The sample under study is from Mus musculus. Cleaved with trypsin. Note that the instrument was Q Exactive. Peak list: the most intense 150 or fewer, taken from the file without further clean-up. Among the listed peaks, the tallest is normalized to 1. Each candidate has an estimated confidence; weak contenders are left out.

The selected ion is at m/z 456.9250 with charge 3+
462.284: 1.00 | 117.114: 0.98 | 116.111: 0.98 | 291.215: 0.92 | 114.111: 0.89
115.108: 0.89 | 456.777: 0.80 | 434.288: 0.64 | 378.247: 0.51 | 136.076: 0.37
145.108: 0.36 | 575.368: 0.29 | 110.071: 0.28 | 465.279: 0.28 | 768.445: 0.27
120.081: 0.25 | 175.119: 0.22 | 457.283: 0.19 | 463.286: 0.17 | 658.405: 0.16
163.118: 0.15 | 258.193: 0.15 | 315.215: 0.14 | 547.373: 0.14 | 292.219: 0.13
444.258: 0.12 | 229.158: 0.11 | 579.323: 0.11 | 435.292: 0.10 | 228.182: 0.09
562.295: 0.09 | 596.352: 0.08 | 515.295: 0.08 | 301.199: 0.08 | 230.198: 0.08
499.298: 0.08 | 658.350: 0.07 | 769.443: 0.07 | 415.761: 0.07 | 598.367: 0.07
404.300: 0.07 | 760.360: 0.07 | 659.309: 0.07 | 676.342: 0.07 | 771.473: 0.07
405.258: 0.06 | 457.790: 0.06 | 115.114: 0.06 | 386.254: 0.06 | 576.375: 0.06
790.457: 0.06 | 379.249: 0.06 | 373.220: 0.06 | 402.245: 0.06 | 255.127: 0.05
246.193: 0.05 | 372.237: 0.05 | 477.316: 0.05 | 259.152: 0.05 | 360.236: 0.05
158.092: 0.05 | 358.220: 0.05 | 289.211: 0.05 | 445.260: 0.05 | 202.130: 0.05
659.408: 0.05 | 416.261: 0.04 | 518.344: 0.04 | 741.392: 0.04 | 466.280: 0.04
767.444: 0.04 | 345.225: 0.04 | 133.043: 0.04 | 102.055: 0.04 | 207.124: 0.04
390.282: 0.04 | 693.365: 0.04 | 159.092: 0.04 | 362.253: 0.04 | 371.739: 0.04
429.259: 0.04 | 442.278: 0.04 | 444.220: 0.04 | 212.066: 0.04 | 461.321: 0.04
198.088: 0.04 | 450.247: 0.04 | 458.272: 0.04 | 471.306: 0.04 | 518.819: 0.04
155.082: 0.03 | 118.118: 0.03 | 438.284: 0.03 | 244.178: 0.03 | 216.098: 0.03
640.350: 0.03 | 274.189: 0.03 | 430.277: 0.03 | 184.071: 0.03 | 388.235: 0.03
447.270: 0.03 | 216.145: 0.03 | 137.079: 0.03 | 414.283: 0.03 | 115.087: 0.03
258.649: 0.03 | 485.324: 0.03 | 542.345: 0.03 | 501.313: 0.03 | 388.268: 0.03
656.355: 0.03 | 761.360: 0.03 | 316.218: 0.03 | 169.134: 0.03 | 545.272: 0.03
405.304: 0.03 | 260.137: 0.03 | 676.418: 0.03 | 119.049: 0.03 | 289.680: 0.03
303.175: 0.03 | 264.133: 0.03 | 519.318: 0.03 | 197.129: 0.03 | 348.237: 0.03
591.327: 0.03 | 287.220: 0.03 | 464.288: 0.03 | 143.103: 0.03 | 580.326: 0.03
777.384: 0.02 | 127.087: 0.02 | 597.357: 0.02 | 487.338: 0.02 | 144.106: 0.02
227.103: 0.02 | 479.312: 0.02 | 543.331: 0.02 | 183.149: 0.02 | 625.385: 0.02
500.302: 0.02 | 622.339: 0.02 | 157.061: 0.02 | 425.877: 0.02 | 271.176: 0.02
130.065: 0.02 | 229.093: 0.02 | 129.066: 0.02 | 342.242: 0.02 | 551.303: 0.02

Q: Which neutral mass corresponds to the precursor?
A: Take the m/z, subtract 1.00728, multiply what remains by 3, and you get 1367.753 Da.

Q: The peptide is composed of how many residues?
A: Residues: 10.

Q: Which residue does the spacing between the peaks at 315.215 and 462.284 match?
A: The match is phenylalanine (F): gap 147.069, residue mass 147.068.

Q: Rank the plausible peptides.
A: [iTRAQ4plex]-LGFITNNSSK[iTRAQ4plex] (prob. 90%)

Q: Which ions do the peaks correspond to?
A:
ion	m/z
y1	291.215
y2	378.247
y3	465.279
y4	579.323
y5	693.365
b1	258.193
b2	315.215
b3	462.284
b4	575.368
b5	676.418
b6	790.457
y1-NH3	274.189
y2-H2O	360.236
y3-H2O	447.270
y4-NH3	562.295
y5-NH3	676.342
y6-NH3	777.384
b5-H2O	658.405
a1	230.198
a2	287.220
a3	434.288
a4	547.373
internal TN-H2O	198.088
internal TN	216.098
internal NN	229.093
imm. F	120.081
whole tag	145.108
reporter	114.111
reporter	115.108
reporter	115.114
reporter	116.111
reporter	117.114
reporter 13C	118.118
y1 13C	292.219
b2 13C	316.218
y2 13C	379.249
a3 13C	435.292
b3 13C	463.286
b3 13C2	464.288
y3 13C	466.280
b4 13C	576.375
y4 13C	580.326
b5-H2O 13C	659.408

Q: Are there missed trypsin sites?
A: Zero missed sites.

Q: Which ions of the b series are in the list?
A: b1, b2, b3, b4, b5 and b6.